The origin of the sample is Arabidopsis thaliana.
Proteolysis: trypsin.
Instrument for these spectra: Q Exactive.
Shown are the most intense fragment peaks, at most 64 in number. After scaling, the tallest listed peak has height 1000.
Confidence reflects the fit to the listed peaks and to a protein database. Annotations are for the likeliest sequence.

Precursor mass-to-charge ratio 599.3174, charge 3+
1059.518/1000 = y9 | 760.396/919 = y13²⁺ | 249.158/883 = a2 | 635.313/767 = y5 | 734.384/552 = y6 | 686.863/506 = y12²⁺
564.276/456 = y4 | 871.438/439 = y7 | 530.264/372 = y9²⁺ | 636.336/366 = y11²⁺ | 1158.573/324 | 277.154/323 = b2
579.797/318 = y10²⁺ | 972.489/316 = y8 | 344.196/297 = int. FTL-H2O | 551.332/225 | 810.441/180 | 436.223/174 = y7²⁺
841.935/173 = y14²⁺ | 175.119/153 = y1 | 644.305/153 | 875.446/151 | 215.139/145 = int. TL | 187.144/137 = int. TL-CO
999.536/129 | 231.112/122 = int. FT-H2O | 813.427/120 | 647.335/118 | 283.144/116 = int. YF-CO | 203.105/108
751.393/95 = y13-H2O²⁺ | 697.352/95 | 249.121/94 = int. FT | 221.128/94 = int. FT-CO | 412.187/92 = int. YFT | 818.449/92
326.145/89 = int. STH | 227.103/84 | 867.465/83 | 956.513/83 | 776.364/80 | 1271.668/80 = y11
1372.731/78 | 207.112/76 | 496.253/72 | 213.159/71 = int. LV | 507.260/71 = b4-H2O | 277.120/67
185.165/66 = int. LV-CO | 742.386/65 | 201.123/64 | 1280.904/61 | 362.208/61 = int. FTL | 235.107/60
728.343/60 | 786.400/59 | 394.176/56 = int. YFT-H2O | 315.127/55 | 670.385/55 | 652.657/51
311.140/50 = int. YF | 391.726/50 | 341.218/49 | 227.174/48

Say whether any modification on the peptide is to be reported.
None.

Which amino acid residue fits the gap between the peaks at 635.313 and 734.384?
The gap comes to 99.071. The residue that fits is valine (V), residue mass 99.068.

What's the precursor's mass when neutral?
Using (m/z − 1.00728) × 3, the mass is 1794.930 Da.

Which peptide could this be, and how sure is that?
IYFTLVSTHVAPYER
Estimated confidence: 0.99

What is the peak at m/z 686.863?
The ion y12²⁺ accounts for m/z 686.863: the last 12 residues (TLVSTHVAPYER), charge 2+.

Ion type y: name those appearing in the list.
y1, y4, y5, y6, y7, y8, y9, y10, y11, y12, y13 and y14.